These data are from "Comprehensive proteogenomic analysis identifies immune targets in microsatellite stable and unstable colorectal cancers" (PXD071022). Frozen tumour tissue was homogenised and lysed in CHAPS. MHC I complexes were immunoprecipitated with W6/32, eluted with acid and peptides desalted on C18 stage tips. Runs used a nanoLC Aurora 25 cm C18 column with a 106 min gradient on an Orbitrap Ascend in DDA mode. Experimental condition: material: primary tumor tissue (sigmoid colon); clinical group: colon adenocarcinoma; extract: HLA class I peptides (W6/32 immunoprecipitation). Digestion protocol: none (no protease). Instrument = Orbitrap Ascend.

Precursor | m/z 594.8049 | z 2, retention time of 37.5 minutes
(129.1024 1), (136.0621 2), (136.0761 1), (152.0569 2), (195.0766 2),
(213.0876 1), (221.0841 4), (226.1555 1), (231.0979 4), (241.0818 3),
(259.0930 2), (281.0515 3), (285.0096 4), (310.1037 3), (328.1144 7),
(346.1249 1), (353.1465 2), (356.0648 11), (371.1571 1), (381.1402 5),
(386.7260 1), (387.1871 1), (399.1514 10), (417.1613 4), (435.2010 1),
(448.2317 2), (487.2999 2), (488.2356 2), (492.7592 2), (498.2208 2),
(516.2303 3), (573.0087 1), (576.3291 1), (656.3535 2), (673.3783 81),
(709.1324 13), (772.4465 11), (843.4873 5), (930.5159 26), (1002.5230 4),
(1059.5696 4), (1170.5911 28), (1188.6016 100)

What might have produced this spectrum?
1) EESAVPKRSW [near certain]

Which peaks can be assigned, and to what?
internal PK at 226.16, a2 at 231.10, b2-H2O at 241.08, b2 at 259.09, b3-H2O at 328.11, b3 at 346.12, y6^2 at 386.73, internal ESAV at 387.19, b4-H2O at 399.15, b4 at 417.16, y3 at 448.23, a5 at 488.24, b9^2 at 492.76, b5-H2O at 498.22, b5 at 516.23, y4 at 576.33, y5-NH3 at 656.35, y5 at 673.38, y6 at 772.45, y7 at 843.49, y8 at 930.52, parent at 1188.60

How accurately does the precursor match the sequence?
m/z (calc) = 594.8040; error = +1.5 ppm.

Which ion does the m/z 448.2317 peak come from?
The peak at m/z 448.2317 is the ion y3, which here means the last 3 residues (RSW), charge 1+.

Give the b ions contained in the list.
b2, b3, b4, b5 and b9.

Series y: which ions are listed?
y3, y4, y5, y6, y7 and y8.